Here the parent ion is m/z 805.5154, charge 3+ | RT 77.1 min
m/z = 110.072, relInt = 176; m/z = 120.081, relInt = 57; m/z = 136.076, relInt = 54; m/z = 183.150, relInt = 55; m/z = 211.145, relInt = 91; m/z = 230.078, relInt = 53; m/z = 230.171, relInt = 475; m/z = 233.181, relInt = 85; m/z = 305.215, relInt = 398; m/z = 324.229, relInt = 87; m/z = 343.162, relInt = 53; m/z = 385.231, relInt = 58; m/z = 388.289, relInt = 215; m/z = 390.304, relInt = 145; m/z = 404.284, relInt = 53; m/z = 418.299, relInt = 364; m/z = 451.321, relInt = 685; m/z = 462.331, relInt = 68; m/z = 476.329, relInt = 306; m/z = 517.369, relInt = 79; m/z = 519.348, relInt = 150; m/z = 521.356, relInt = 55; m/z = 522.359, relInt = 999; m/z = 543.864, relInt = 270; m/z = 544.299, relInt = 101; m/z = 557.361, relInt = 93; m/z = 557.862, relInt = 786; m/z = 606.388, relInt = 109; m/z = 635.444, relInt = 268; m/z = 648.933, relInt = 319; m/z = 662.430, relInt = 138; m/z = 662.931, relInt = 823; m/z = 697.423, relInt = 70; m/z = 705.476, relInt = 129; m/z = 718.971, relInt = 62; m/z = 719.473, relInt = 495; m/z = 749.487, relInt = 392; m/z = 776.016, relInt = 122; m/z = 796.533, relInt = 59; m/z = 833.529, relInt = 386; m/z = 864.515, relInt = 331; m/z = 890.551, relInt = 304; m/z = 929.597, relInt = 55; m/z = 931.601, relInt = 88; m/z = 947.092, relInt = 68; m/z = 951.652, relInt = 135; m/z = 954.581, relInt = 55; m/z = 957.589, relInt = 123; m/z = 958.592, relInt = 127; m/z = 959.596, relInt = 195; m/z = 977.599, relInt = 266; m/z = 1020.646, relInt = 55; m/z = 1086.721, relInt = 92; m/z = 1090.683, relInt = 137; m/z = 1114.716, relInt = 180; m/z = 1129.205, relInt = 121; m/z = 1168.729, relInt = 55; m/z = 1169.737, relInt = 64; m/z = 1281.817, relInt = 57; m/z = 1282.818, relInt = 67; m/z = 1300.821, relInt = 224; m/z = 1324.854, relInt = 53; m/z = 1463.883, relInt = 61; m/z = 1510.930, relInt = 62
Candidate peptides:
- (tmtpro)-LTK(tmtpro)YPLLLDNIAK(tmtpro) (confidence 99%)
Modifications: a TMTpro tag on the N-terminus, a TMTpro tag on K3 and a TMTpro tag on K13
Monoisotopic mass: 2413.5130 Da
Backbone bonds with an ion: 12 of 12
Precursor neutral mass: 2413.524 Da
Residues whose order the peaks leave open: none
What each peak is:
m/z = 110.072, relInt = 176, assignment = unknown; m/z = 120.081, relInt = 57, assignment = unknown; m/z = 136.076, relInt = 54, assignment = imm Y; m/z = 183.150, relInt = 55, assignment = internal PL-CO; m/z = 211.145, relInt = 91, assignment = internal PL; m/z = 230.078, relInt = 53, assignment = internal DN; m/z = 230.171, relInt = 475, assignment = unknown; m/z = 233.181, relInt = 85, assignment = unknown; m/z = 305.215, relInt = 398, assignment = tag ion; m/z = 324.229, relInt = 87, assignment = internal PLL; m/z = 343.162, relInt = 53, assignment = internal LDN; m/z = 385.231, relInt = 58, assignment = unknown; m/z = 388.289, relInt = 215, assignment = unknown; m/z = 390.304, relInt = 145, assignment = a1+; m/z = 404.284, relInt = 53, assignment = unknown; m/z = 418.299, relInt = 364, assignment = b1+; m/z = 451.321, relInt = 685, assignment = y1+; m/z = 462.331, relInt = 68, assignment = unknown; m/z = 476.329, relInt = 306, assignment = b3++; m/z = 517.369, relInt = 79, assignment = unknown; m/z = 519.348, relInt = 150, assignment = b2+; m/z = 521.356, relInt = 55, assignment = unknown; m/z = 522.359, relInt = 999, assignment = y2+; m/z = 543.864, relInt = 270, assignment = unknown; m/z = 544.299, relInt = 101, assignment = unknown; m/z = 557.361, relInt = 93, assignment = unknown; m/z = 557.862, relInt = 786, assignment = b4++; m/z = 606.388, relInt = 109, assignment = b5++; m/z = 635.444, relInt = 268, assignment = y3+; m/z = 648.933, relInt = 319, assignment = unknown; m/z = 662.430, relInt = 138, assignment = unknown; m/z = 662.931, relInt = 823, assignment = b6++; m/z = 697.423, relInt = 70, assignment = internal TK(tmtpro)Y; m/z = 705.476, relInt = 129, assignment = unknown; m/z = 718.971, relInt = 62, assignment = unknown; m/z = 719.473, relInt = 495, assignment = b7++; m/z = 749.487, relInt = 392, assignment = y4+; m/z = 776.016, relInt = 122, assignment = b8++; m/z = 796.533, relInt = 59, assignment = unknown; m/z = 833.529, relInt = 386, assignment = b9++; m/z = 864.515, relInt = 331, assignment = y5+; m/z = 890.551, relInt = 304, assignment = b10++; m/z = 929.597, relInt = 55, assignment = unknown; m/z = 931.601, relInt = 88, assignment = unknown; m/z = 947.092, relInt = 68, assignment = b11++; m/z = 951.652, relInt = 135, assignment = b3+; m/z = 954.581, relInt = 55, assignment = unknown; m/z = 957.589, relInt = 123, assignment = unknown; m/z = 958.592, relInt = 127, assignment = unknown; m/z = 959.596, relInt = 195, assignment = y6-H2O+; m/z = 977.599, relInt = 266, assignment = y6+; m/z = 1020.646, relInt = 55, assignment = unknown; m/z = 1086.721, relInt = 92, assignment = a4+; m/z = 1090.683, relInt = 137, assignment = y7+; m/z = 1114.716, relInt = 180, assignment = b4+; m/z = 1129.205, relInt = 121, assignment = unknown; m/z = 1168.729, relInt = 55, assignment = unknown; m/z = 1169.737, relInt = 64, assignment = unknown; m/z = 1281.817, relInt = 57, assignment = unknown; m/z = 1282.818, relInt = 67, assignment = y9-H2O+; m/z = 1300.821, relInt = 224, assignment = y9+; m/z = 1324.854, relInt = 53, assignment = b6+; m/z = 1463.883, relInt = 61, assignment = y10+; m/z = 1510.930, relInt = 62, assignment = unknown

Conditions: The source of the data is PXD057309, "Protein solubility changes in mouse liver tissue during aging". Taxonomy: Mus musculus. Sample details: run type: fraction series; material: liver; fraction: 22. Proteins were digested with trypsin. Data were collected with HCD fragmentation on Orbitrap Exploris 480.